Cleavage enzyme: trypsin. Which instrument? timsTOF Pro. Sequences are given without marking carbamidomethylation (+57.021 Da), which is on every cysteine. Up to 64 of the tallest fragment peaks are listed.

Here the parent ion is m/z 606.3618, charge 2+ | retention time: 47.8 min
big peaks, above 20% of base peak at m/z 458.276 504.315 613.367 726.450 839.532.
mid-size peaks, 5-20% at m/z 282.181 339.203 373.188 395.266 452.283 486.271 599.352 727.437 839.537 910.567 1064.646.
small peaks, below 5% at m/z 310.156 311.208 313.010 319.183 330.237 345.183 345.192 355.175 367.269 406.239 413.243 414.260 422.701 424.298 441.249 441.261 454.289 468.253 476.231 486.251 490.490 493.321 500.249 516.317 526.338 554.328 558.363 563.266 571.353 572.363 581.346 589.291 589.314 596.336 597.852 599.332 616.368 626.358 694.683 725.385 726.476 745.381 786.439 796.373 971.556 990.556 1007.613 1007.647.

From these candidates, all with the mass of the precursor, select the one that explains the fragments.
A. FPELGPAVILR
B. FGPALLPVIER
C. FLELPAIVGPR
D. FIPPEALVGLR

The peptide is FGPALLPVIER (B).

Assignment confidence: 0.99
Ion assignments:
- int PAL, 282.181
- int GPAL, 339.203
- a4, 345.192
- b4-H2O, 355.175
- b4, 373.188
- int PALL, 395.266
- a5, 458.276
- b5-H2O, 468.253
- b5, 486.271
- y9++, 504.315
- y4, 516.317
- b6-H2O, 581.346
- y5-NH3, 596.336
- precursor-NH3++, 597.852
- b6, 599.352
- y5, 613.367
- y6, 726.450
- y7, 839.537
- y8, 910.567
- y9, 1007.613
- y10, 1064.646